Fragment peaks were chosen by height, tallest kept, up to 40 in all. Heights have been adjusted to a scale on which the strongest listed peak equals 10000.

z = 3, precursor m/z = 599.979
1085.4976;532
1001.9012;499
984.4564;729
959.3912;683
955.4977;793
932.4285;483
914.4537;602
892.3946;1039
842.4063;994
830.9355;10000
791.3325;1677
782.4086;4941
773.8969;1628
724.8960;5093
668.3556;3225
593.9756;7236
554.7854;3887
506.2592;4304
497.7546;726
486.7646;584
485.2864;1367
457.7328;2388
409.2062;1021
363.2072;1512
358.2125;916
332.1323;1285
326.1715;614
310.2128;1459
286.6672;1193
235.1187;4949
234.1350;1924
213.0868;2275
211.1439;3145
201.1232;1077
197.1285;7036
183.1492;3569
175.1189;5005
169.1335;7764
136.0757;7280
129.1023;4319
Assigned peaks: 136.0757 = immonium Y, 175.1189 = y(1), 201.1232 = int IS, 213.0868 = int PD, 235.1187 = b(2), 286.6672 = y(5) 2+, 326.1715 = int PDI, 332.1323 = b(3)-H2O, 486.7646 = y(9) 2+, 593.9756 = parent-H2O 3+, 668.3556 = y(12) 2+, 724.8960 = y(13) 2+, 773.8969 = y(14)-NH3 2+, 782.4086 = y(14) 2+, 830.9355 = y(15) 2+, 842.4063 = y(8)-NH3, 955.4977 = y(9)-NH3
Shortlist:
- HPDISYILGTEGRSPR: 0.90
Modifications: none; Molecular formula: C78H124N24O25; Theoretical neutral mass: 1796.9169 Da; Share of listed intensity explained: 53%; Backbone bonds with an ion: 7 of 15; From protein: Nuclear pore complex protein Nup107 (Nup107, Q8BH74); Organism: Mus musculus

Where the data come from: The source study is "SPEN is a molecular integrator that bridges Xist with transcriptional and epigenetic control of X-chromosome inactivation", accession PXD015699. The sample was prepared from Mus musculus. Proteolytic enzyme: trypsin. The spectra come from Q Exactive HF-X, and fragmentation was by HCD.